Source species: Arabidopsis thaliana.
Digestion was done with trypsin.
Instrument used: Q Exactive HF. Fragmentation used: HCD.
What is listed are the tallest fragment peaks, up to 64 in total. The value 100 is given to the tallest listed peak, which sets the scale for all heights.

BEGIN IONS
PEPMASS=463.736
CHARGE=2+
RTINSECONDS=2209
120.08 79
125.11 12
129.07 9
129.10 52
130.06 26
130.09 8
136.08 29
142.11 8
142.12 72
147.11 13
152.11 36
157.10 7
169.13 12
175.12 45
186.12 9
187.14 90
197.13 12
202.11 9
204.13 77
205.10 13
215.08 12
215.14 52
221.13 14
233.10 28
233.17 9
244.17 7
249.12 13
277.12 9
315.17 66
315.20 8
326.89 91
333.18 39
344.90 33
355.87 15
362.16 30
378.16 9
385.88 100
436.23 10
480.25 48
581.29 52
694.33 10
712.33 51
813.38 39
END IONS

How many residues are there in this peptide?
The peptide is 8 residues long.

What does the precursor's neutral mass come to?
925.457 Da, from (m/z − 1.00728) × 2.

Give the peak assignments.
y1 +K (147.11), y2 +G (204.13), y3 +E (333.18), y4 +F (480.25), y5 +T (581.29), y6 +M (712.33), y7 +T (813.38), b2 +LT (215.14), y1-H2O (129.10), y1-NH3 (130.09), y2-H2O (186.12), y3-H2O (315.17), y6-H2O (694.33), b2-H2O (197.13), a2 (187.14), int(TM-CO) (205.10), int(TM-H2O) (215.08), int(TF-CO) (221.13), int(TM) (233.10), int(TF) (249.12), int(FE) (277.12), int(TFE) (378.16), imm. F (120.08)

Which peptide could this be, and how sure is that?
  LTMTFEGK (confidence 99%)

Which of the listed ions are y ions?
y1, y2, y3, y4, y5, y6 and y7.

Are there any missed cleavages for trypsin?
No missed cleavages.